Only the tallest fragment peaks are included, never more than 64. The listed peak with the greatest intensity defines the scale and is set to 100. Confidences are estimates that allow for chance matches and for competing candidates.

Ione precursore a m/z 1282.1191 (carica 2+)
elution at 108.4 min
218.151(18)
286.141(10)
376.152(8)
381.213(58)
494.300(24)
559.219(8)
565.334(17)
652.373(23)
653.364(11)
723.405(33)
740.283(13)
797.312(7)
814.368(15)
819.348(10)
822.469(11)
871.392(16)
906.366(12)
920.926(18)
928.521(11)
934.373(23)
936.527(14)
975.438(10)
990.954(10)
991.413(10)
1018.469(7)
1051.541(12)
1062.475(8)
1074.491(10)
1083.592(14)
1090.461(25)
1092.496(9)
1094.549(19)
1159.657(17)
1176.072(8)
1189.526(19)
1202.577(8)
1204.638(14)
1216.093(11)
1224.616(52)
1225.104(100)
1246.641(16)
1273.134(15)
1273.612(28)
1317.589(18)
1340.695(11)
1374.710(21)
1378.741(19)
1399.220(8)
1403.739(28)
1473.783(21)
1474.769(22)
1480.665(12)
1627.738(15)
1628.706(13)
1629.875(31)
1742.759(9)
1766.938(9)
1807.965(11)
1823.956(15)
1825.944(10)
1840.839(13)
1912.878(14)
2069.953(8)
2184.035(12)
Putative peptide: DPYSNYGHGVVQYFNVASAIYAK
Confidence: near certain
Could also be: none in contention
PTMs: none
Chemical formula: C119H167N29O35
Calculated mass: 2562.2179 Da
Cleavages seen: 19 of 22
Fragment annotation:
y_2+: 218.151
y_3+: 381.213
y_4+: 494.300
y_5+: 565.334
y_6+: 652.373
y_7+: 723.405
y_8+: 822.469
y_9+: 936.527
y_10+: 1083.592
y_11+: 1246.641
y_12+: 1374.710
y_13+: 1473.783
y_15+: 1629.875
y_16+: 1766.938
y_17+: 1823.956
y_20++: 1094.549
y_21++: 1176.072
y_22++: 1224.616
b_3+: 376.152
b_6+: 740.283
b_7+: 797.312
b_8+: 934.373
b_9+: 991.413
b_10+: 1090.461
b_11+: 1189.526
b_12+: 1317.589
b_13+: 1480.665
b_14+: 1627.738
b_14++: 814.368
b_15++: 871.392
b_16+: 1840.839
b_16++: 920.926
b_19+: 2069.953
y_22-NH3++: 1216.093
b_5-H2O+: 559.219
b_18-H2O++: 990.954
a_10+: 1062.475
precursor-H2O++: 1273.134
precursor-NH3++: 1273.612

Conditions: The sample is from Homo sapiens. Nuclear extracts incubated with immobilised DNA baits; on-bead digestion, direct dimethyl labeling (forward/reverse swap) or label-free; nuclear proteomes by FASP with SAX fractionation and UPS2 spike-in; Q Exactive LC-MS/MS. Proteolytic enzyme: trypsin. Spectra were acquired by HCD fragmentation.